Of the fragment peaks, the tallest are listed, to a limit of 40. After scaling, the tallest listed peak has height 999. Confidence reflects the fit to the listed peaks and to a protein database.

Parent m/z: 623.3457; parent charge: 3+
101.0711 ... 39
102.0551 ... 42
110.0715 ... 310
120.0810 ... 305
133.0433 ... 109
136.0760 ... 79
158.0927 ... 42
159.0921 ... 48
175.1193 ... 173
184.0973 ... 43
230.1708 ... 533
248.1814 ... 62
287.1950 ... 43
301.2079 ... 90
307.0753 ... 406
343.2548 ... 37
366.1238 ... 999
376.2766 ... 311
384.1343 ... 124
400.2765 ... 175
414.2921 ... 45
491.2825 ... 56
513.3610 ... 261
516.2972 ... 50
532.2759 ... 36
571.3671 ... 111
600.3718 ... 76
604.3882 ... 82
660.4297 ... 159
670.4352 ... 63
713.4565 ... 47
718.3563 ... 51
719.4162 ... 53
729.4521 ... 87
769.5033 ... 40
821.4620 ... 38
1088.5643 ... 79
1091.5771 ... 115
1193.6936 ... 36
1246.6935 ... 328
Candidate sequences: {"(tmt)-AVLFC(cam)LSEDK(succ)K(tmt)": "90%"}
Molecular formula: C78[13C]8H140N16[15N]2O25S
Intensity explained: 37%
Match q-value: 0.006
Protein: Cofilin-1 (CFL1, P23528)
Species: Homo sapiens
Identified fragments:
imm E 102.06
imm F 120.08
imm C(cam) 133.04
whole tag 230.17
b1 301.21
y1 376.28
b2 400.28
b3 513.36
y2 604.39
b4 660.43
y3 719.42

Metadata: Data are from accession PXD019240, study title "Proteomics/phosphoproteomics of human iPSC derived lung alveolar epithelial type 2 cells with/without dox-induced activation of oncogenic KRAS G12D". The origin of the sample is Homo sapiens. Experimental condition: strain: iPSC line with NKX2-1 GFP and SFTPC tdTomato reporters; material: iPSC-derived alveolar epithelial type 2 cells; genotype: doxycycline-inducible KRAS G12D in AAVS1; extract: whole proteome; tmt mix: doxycycline vs vehicle. Digested with trypsin. Analysis was carried out on Q Exactive HF-X. Peaks come from MaxQuant's processed lists, in which most multiply charged fragments are given as 1+.